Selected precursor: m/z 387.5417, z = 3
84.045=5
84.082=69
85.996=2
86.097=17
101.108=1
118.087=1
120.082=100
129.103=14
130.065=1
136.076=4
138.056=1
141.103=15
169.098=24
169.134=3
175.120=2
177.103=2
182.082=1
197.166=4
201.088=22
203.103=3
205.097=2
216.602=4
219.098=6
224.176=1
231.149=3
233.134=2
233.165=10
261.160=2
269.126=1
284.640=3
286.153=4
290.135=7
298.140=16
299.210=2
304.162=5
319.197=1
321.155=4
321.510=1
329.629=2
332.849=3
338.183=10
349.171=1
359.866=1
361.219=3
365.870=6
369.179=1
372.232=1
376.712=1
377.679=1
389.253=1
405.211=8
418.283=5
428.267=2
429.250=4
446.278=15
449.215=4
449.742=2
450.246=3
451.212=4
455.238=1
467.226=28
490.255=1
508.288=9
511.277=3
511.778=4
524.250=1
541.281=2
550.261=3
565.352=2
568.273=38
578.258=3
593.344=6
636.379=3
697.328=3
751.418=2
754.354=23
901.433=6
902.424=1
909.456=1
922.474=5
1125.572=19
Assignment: KLFGFTERY 99%
Modifications: none
Precursor error: +0.6 ppm
Bond coverage: 6 of 8
Order not shown by the fragments: K1-F3
Peaks accounted for:
y1	182.082
y2	338.183
y3	467.226
y4	568.273
y4++	284.640
b3	389.253
b4	446.278
b5	593.344
y2-NH3	321.155
y3-H2O	449.215
y4-H2O	550.261
y5-H2O	697.328
y5-H2O++	349.171
y6-H2O	754.354
y6-H2O++	377.679
y7-H2O++	451.212
b2-H2O	224.176
b3-NH3	372.232
b4-H2O	428.267
b4-NH3	429.250
a1	101.108
a4	418.283
a5	565.352
int(FG-CO)	177.103
int(FG)	205.097
int(LF-CO)	233.165
int(LF)	261.160
int(ER)	286.153
immonium E-H2O	84.045
immonium K-NH3	84.082
immonium L/I	86.097
immonium F	120.082
immonium Y	136.076

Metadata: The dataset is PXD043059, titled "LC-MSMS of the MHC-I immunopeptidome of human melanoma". Sample species: Homo sapiens. The sample: extract: MHC class I immunoprecipitated peptides. Digestion enzyme: none used. Recorded on orbitrap.